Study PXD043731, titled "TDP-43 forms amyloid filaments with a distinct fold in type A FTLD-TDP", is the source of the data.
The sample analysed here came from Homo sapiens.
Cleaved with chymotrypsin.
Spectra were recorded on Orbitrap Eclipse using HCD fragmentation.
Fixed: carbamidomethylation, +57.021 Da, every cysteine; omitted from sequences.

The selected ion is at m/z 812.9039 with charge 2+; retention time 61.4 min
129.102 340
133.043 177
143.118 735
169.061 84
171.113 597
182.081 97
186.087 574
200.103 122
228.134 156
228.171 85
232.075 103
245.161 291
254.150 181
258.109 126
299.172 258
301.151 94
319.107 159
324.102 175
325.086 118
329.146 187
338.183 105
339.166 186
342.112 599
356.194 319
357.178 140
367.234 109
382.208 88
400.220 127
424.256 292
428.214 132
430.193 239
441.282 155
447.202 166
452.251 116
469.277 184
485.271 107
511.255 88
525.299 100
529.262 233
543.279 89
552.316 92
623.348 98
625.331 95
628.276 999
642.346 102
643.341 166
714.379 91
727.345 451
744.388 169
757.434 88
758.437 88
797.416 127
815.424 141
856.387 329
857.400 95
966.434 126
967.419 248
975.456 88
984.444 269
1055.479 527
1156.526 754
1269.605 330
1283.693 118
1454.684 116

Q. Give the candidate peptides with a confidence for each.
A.
1. GIGQLTAQEVKSACY (99%)

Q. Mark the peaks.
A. 133.043 is imm(C(cam)), 143.118 is a2, 171.113 is b2, 182.081 is y1, 186.087 is int. GQ, 200.103 is int. AQ, 228.134 is b3, 228.171 is int. VK, 232.075 is int. AC, 258.109 is int. QE, 299.172 is int. IGQ, 301.151 is int. TAQ, 319.107 is int. SAC, 324.102 is y2-H2O, 329.146 is int. AQE, 338.183 is b4-H2O, 339.166 is b4-NH3, 342.112 is y2, 356.194 is b4, 357.178 is int. QEV, 400.220 is int. GQLT, 428.214 is int. AQEV, 430.193 is int. TAQE, 441.282 is a5, 447.202 is int. KSAC, 452.251 is b5-NH3, 469.277 is b5, 485.271 is int. QEVK, 552.316 is b6-H2O, 623.348 is b7-H2O, 628.276 is y5, 642.346 is b13 2+, 727.345 is y6, 856.387 is y7, 966.434 is y8-H2O, 967.419 is y8-NH3, 984.444 is y8, 1055.479 is y9, 1156.526 is y10, 1269.605 is y11, 1283.693 is b13, 1454.684 is y13

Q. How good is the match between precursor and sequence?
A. Error in ppm: +0.4 (calculated m/z 812.9036).